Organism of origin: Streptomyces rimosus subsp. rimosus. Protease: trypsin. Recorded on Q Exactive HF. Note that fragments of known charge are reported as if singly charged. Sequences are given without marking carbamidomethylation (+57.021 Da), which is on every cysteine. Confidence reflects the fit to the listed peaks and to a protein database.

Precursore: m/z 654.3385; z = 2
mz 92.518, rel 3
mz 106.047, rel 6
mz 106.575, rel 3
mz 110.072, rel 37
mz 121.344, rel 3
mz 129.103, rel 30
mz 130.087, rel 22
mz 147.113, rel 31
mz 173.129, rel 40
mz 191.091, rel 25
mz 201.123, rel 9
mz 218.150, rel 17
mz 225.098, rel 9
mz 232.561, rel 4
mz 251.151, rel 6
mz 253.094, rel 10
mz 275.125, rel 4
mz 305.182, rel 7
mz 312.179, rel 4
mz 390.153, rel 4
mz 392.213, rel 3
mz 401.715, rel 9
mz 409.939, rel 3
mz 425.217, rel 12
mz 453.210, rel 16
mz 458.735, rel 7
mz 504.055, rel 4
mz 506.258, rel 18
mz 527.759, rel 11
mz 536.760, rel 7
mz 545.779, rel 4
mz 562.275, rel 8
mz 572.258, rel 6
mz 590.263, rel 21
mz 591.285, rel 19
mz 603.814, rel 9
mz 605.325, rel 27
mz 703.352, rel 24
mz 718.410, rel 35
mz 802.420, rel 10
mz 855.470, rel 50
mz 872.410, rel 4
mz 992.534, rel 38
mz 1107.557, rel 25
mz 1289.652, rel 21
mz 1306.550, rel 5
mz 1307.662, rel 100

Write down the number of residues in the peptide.
The peptide has 12 residues.

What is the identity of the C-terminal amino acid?
That is lysine (K).

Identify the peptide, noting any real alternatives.
TVDHHIVNSSAK (confidence 0.99)

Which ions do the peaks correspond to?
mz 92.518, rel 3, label unassigned
mz 106.047, rel 6, label unassigned
mz 106.575, rel 3, label unassigned
mz 110.072, rel 37, label imm(H)
mz 121.344, rel 3, label unassigned
mz 129.103, rel 30, label y1-H2O
mz 130.087, rel 22, label y1-NH3
mz 147.113, rel 31, label y1
mz 173.129, rel 40, label a2
mz 191.091, rel 25, label unassigned
mz 201.123, rel 9, label b2
mz 218.150, rel 17, label y2
mz 225.098, rel 9, label DH-CO internal
mz 232.561, rel 4, label unassigned
mz 251.151, rel 6, label HI internal
mz 253.094, rel 10, label DH internal
mz 275.125, rel 4, label HH internal
mz 305.182, rel 7, label y3
mz 312.179, rel 4, label unassigned
mz 390.153, rel 4, label DHH internal
mz 392.213, rel 3, label y4
mz 401.715, rel 9, label b7^2
mz 409.939, rel 3, label unassigned
mz 425.217, rel 12, label a4
mz 453.210, rel 16, label b4
mz 458.735, rel 7, label b8^2
mz 504.055, rel 4, label unassigned
mz 506.258, rel 18, label y5
mz 527.759, rel 11, label unassigned
mz 536.760, rel 7, label b10-H2O^2
mz 545.779, rel 4, label unassigned
mz 562.275, rel 8, label a5
mz 572.258, rel 6, label b5-H2O
mz 590.263, rel 21, label b5
mz 591.285, rel 19, label unassigned
mz 603.814, rel 9, label y11^2
mz 605.325, rel 27, label y6
mz 703.352, rel 24, label b6
mz 718.410, rel 35, label y7
mz 802.420, rel 10, label b7
mz 855.470, rel 50, label y8
mz 872.410, rel 4, label unassigned
mz 992.534, rel 38, label y9
mz 1107.557, rel 25, label y10
mz 1289.652, rel 21, label unassigned
mz 1306.550, rel 5, label unassigned
mz 1307.662, rel 100, label precursor

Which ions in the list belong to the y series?
y1, y2, y3, y4, y5, y6, y7, y8, y9, y10 and y11.

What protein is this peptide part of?
RloB domain-containing protein (SRIMR7_20870, A0ABY3Z516), residues 55 to 66.